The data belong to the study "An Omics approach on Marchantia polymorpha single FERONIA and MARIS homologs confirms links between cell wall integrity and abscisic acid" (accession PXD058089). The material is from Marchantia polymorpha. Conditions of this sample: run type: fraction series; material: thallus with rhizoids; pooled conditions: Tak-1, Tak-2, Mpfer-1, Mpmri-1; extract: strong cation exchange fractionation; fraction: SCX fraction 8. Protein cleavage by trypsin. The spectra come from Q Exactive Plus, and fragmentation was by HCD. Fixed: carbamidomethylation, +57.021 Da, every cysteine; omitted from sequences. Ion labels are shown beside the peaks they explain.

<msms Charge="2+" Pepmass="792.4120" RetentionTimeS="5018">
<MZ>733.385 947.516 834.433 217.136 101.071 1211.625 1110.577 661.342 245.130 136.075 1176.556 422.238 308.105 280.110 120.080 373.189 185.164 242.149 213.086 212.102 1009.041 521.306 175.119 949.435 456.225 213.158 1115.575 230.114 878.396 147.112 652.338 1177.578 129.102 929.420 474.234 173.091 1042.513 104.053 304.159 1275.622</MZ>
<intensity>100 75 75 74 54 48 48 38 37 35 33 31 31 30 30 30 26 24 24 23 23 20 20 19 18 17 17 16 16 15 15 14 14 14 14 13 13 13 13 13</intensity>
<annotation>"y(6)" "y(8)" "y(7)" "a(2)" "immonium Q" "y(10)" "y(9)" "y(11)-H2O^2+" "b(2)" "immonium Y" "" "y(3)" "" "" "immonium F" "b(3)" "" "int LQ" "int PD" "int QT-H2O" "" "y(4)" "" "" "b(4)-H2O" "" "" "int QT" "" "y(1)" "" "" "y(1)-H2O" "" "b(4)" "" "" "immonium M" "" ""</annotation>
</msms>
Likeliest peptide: MLQTYLTPDVFQK
Est. probability: 0.99
Modifications: none
Precursor mass error: +1.8 ppm
Source protein: Aminopeptidase (AXG93_1193s1200, A0A176WNE6)
Location: 445-457